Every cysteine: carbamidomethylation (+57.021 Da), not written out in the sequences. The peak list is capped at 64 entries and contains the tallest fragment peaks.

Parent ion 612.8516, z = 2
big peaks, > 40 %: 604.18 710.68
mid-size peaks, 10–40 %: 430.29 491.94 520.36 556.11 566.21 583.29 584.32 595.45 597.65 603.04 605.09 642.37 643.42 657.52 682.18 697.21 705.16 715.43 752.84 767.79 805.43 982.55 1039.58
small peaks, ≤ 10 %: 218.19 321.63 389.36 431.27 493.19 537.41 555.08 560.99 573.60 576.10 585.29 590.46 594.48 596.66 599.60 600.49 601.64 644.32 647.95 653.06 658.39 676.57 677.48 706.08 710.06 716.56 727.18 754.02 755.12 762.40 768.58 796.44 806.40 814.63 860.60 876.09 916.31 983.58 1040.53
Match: NAGPAVNVIIEK [firm, 99%]
Chemical formula: C54H93N15O17 | Theoretical neutral mass: 1223.6874 Da | Precursor error: +1.0 ppm | Matched intensity: 29% | Backbone bonds with an ion: 6 of 11 | Order not shown by the fragments: P4-A5, N7-I9, I10-K12
Marked peaks:
389.36,y3+
491.94,y9++
520.36,y10++
556.11,y11++
583.29,y5-H2O+
604.18,precursor-H2O++
715.43,y6+
716.56,y6+ isotope
796.44,y7-H2O+
814.63,y7+
982.55,y9+
983.58,y9+ isotope
1039.58,y10+
1040.53,y10+ isotope

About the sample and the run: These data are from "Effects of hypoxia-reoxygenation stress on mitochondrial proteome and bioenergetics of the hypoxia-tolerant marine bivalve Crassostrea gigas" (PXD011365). The specimen is from Magallana gigas. The protein sample was treated with trypsin for digestion. Expect fragment mass errors of up to 0.5 m/z.